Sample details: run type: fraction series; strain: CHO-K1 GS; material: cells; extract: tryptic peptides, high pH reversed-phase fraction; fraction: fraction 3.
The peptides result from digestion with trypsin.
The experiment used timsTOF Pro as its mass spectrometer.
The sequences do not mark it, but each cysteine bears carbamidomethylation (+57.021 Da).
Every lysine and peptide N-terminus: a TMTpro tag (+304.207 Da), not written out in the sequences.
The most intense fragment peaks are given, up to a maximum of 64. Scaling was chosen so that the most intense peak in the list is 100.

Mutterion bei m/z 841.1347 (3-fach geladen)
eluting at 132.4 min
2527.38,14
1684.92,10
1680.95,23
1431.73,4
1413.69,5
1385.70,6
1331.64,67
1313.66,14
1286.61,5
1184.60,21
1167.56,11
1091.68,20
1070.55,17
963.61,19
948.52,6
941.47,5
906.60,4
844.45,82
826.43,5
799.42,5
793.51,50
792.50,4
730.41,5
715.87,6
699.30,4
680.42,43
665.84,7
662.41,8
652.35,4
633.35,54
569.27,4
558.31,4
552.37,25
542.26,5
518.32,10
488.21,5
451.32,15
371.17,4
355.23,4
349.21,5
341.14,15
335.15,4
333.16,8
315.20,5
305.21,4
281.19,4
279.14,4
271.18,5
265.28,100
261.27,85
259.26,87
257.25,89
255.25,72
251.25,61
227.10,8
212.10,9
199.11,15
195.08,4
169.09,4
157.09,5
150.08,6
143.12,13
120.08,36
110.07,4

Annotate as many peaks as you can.
- 120.08: imm(F)
- 199.11: int PE-CO
- 212.10: int PN
- 227.10: int PE
- 305.21: whole tag
- 341.14: int NPE
- 355.23: int IIQ
- 451.32: y_1
- 488.21: int PENF
- 518.32: b_2
- 552.37: y_2
- 633.35: b_3
- 662.41: y_3-H2O
- 680.42: y_3
- 730.41: b_4
- 793.51: y_4
- 826.43: b_5-H2O
- 844.45: b_5
- 906.60: y_5
- 963.61: y_6
- 1070.55: b_7
- 1091.68: y_8
- 1167.56: b_8-NH3
- 1184.60: b_8
- 1313.66: b_9-H2O
- 1331.64: b_9
- 1413.69: b_10-NH3

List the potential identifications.
NVDPNPENFVGAGIIQTK, probability 99%

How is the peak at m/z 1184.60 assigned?
Peak at m/z 1184.60, assigned b_8: the first 8 residues (NVDPNPEN), charge 1+.

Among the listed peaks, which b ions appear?
b2, b3, b4, b5, b7, b8 and b9.

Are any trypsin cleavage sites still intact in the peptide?
Missed sites: 0.

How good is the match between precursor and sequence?
The error is -0.4 ppm relative to the theoretical m/z of 841.1351.